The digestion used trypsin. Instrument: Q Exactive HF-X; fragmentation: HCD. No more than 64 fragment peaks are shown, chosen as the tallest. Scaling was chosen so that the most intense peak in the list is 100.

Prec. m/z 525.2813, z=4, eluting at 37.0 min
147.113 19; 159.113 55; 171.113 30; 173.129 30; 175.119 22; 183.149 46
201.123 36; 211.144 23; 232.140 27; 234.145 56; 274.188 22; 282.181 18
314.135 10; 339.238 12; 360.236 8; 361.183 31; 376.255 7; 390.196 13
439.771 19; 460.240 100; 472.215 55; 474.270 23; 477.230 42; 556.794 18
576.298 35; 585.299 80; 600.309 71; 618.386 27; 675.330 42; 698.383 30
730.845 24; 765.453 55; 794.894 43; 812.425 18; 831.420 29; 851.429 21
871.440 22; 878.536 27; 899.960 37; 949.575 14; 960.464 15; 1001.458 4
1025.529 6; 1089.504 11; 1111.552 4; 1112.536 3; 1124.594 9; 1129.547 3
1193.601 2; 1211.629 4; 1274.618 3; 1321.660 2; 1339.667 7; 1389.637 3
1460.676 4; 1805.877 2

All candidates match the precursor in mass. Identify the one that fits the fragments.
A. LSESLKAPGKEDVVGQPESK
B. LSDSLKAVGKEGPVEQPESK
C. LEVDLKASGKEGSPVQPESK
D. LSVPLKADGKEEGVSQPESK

Option D: LSVPLKADGKEEGVSQPESK.

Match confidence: 0.99
What each peak is: {"147.113": "y1", "173.129": "a2", "183.149": "internal PL-28", "201.123": "b2", "211.144": "internal PL", "234.145": "y2", "282.181": "b3-18", "314.135": "internal PES", "339.238": "internal PLK", "460.240": "y4", "600.309": "y17(3+)", "675.330": "y6", "730.845": "y14(2+)", "794.894": "y15(2+)", "831.420": "y8", "851.429": "y16(2+)", "899.960": "y17(2+)", "960.464": "y9", "1089.504": "y10", "1274.618": "y12", "1389.637": "y13", "1460.676": "y14"}
Probably co-isolated: READLLNNAVSNEK/3 at m/z 524.94, with y3 390.196, b4 472.215, y4 477.230, y5 576.298, b5 585.299, b6 698.383, b7 812.425